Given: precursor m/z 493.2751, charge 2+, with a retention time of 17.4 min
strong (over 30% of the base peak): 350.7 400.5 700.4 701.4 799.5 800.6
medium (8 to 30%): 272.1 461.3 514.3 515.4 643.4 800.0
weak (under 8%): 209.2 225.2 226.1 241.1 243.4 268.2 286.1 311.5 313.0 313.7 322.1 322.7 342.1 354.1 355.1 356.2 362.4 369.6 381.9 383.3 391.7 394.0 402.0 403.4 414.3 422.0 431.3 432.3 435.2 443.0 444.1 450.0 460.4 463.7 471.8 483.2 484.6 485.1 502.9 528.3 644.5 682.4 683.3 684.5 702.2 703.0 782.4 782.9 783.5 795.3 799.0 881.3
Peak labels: y2 (272.1) | y4 (514.3) | y5 (643.4) | y6 (700.4) | y6(2+) (350.7) | y7 (799.5) | b3 (286.1) | y3-NH3 (383.3) | y6-H2O (682.4) | y6-NH3 (683.3) | y7(2+) or y3 (400.5) | y4+i (515.4) | y5+i (644.5) | y6-NH3+i (684.5) | y6+i (701.4)
Likeliest peptide: SVVGENKPR (prob. 99%)
Mods: none | Precursor error: +0.4 ppm | Intensity explained: 68% | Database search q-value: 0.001 | Termini: one end was not made by the enzyme | Stretches of unproven order: S1-V2, N6-K7, P8-R9

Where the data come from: Biological source: Arabidopsis thaliana. The sample: genotype: DCS5 overexpression (YFP tag); treatment: immunoprecipitation bait DCS5 (YFP tag). Peptides were generated by digestion with trypsin. The instrument in this experiment was Orbitrap Fusion; ions were fragmented by HCD. Fragment masses are of low resolution, good to about 0.5 m/z.